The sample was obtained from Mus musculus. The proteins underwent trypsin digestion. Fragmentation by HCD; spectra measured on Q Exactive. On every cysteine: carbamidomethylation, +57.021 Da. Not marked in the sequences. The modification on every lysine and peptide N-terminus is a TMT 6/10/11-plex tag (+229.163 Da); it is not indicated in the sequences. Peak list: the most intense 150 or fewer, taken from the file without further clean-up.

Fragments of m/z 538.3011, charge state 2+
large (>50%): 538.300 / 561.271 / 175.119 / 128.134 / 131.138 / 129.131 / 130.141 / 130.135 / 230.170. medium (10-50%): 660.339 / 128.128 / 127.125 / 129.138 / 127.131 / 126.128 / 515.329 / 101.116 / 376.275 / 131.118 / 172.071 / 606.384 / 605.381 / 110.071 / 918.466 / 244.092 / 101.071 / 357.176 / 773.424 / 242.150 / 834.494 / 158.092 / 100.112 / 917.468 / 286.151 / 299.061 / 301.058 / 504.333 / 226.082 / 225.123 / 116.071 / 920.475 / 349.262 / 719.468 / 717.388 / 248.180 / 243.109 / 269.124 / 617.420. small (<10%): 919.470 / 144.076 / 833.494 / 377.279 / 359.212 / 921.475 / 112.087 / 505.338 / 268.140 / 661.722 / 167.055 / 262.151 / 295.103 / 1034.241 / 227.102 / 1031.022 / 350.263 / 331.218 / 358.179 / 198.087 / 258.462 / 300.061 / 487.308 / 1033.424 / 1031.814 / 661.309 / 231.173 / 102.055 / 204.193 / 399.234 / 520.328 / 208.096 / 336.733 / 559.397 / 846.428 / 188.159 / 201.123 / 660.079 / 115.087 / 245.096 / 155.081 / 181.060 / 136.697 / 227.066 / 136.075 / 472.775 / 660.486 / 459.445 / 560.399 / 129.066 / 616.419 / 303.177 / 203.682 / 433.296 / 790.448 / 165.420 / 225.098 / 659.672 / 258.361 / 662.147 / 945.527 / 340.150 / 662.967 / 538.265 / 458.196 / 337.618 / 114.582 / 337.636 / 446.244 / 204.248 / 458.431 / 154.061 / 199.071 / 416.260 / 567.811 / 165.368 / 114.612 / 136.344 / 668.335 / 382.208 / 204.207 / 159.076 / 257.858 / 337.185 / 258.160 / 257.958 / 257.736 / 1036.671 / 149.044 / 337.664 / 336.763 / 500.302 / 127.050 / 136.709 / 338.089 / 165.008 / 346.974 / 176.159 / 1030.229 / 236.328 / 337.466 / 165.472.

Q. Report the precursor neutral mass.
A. By the relation M = (m/z − 1.00728) × 2, M is 1074.588 Da.

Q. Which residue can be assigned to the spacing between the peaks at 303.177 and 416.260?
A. Measured gap 113.083 versus residue mass 113.084: a match to leucine or isoleucine (L/I).

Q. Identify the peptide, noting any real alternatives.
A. ESDVLQR
Probability correct: 0.99

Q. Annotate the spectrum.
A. y(1) 175.119, y(2) 303.177, y(3) 416.260, y(4) 515.329, y(6) 717.388, b(1) 359.212, b(2) 446.244, b(3) 561.271, b(4) 660.339, b(5) 773.424, y(1)-17 158.092, y(2)-17 286.151, y(3)-17 399.234, a(1) 331.218, parent^2+ 538.300, immonium Q 101.071, immonium E 102.055, immonium R-17 112.087, tag ion 230.170, reporter 126.128, reporter 127.125, reporter 127.131, reporter 128.128, reporter 128.134, reporter 129.131, reporter 129.138, reporter 130.135, reporter 130.141, reporter 131.138, tag ion M+1 231.173

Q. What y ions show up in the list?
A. y1, y2, y3, y4 and y6.